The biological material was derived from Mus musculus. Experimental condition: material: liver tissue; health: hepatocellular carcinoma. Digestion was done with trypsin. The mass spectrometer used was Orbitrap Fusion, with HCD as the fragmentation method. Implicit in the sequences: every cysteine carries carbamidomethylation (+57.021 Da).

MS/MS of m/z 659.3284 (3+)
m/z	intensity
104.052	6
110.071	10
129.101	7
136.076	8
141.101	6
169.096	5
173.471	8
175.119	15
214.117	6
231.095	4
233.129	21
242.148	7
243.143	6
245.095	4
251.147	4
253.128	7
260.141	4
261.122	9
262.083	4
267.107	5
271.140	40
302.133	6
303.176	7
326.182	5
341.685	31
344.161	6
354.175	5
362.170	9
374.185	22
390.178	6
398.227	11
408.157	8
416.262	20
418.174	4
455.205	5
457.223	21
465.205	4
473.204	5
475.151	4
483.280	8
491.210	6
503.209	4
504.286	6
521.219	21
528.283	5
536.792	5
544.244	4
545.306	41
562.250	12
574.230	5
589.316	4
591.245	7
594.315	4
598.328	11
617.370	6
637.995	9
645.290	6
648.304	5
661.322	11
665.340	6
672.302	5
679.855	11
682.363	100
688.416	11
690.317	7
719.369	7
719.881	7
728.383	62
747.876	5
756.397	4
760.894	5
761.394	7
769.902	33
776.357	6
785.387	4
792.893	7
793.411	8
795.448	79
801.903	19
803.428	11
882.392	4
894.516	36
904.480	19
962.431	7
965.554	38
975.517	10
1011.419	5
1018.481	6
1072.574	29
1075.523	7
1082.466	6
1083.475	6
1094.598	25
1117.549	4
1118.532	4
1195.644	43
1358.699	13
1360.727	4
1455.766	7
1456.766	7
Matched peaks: 175.119 -> y1; 303.176 -> y2; 416.262 -> y3; 545.306 -> y4; 682.363 -> y5; 341.685 -> y5 2+; 795.448 -> y6; 398.227 -> y6 2+; 894.516 -> y7; 965.554 -> y8; 483.280 -> y8 2+; 1094.598 -> y9; 1195.644 -> y10; 598.328 -> y10 2+; 1358.699 -> y11; 679.855 -> y11 2+; 1455.766 -> y12; 728.383 -> y12 2+; 801.903 -> y13 2+; 374.185 -> b2; 521.219 -> b3; 882.392 -> b6; 1011.419 -> b7; 1082.466 -> b8; 528.283 -> y4-NH3; 665.340 -> y5-NH3; 589.316 -> y10-H2O 2+; 769.902 -> y13-CH4SO 2+; 792.893 -> y13-H2O 2+; 457.223 -> b3-CH4SO; 503.209 -> b3-H2O; 637.995 -> precursor-CH4SO 3+; 233.129 -> internal PY-CO; 242.148 -> internal IQ; 245.095 -> internal M[Oxidation]P; 261.122 -> internal PY; 267.107 -> internal HE; 302.133 -> internal TEA; 344.161 -> internal PYT-H2O; 362.170 -> internal PYT; 390.178 -> internal K[GG]M[Oxidation]; 408.157 -> internal M[Oxidation]PY; 491.210 -> internal PYTE; 562.250 -> internal PYTEA; 661.322 -> internal PYTEAV; 104.052 -> imm M; 110.071 -> imm H; 136.076 -> imm Y; 1083.475 -> b8 M+1; 1456.766 -> y12 M+1
Likeliest peptide: MK[GG]M[Oxidation]PYTEAVIHEIQR (near certain, 98%)
Molecular formula: C85H138N24O26S2
Calculated mass: 1974.9656 Da
Precursor mass error: -1.1 ppm
Share of listed intensity explained: 71%
Cleavages seen: 13 of 14
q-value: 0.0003
Stretches of unproven order: M1-K2